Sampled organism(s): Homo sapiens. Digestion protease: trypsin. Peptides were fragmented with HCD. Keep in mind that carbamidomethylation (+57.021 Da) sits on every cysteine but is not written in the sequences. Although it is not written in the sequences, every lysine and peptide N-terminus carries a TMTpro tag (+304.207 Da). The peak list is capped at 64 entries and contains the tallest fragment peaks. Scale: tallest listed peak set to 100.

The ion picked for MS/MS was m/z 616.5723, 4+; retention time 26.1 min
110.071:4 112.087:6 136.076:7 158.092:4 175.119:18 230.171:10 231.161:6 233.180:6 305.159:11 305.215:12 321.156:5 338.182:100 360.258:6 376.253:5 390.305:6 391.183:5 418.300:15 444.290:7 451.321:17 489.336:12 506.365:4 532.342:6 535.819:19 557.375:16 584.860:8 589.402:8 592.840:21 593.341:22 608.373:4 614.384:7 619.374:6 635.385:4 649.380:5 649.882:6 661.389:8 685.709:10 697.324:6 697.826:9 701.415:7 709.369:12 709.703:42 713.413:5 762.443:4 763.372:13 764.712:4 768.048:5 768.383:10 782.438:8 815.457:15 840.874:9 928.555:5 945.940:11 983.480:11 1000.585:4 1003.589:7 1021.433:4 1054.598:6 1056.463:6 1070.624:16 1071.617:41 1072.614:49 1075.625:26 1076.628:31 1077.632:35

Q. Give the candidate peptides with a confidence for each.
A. RIPLGNDNIQQEGDRDYR [99%]

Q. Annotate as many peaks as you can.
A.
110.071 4 unknown
112.087 6 imm. R-17
136.076 7 imm. Y
158.092 4 y(1)-17
175.119 18 y(1)
230.171 10 unknown
231.161 6 b(1)(2+)
233.180 6 unknown
305.159 11 y(4)(2+)
305.215 12 whole tag
321.156 5 y(2)-17
338.182 100 y(2)
360.258 6 unknown
376.253 5 unknown
390.305 6 unknown
391.183 5 y(6)(2+)
418.300 15 unknown
444.290 7 unknown
451.321 17 unknown
489.336 12 unknown
506.365 4 unknown
532.342 6 unknown
535.819 19 b(7)(2+)
557.375 16 b(2)-17
584.860 8 unknown
589.402 8 unknown
592.840 21 b(8)(2+)
593.341 22 b(8)(2+) M+1
608.373 4 unknown
614.384 7 unknown
619.374 6 unknown
635.385 4 unknown
649.380 5 b(9)(2+)
649.882 6 b(9)(2+) M+1
661.389 8 unknown
685.709 10 unknown
697.324 6 y(11)(2+)
697.826 9 y(11)(2+) M+1
701.415 7 unknown
709.369 12 b(16)(3+)
709.703 42 unknown
713.413 5 b(10)(2+)
762.443 4 unknown
763.372 13 unknown
764.712 4 unknown
768.048 5 unknown
768.383 10 unknown
782.438 8 unknown
815.457 15 unknown
840.874 9 unknown
928.555 5 unknown
945.940 11 unknown
983.480 11 unknown
1000.585 4 unknown
1003.589 7 unknown
1021.433 4 y(8)-17
1054.598 6 unknown
1056.463 6 unknown
1070.624 16 b(7)
1071.617 41 unknown
1072.614 49 unknown
1075.625 26 unknown
1076.628 31 unknown
1077.632 35 unknown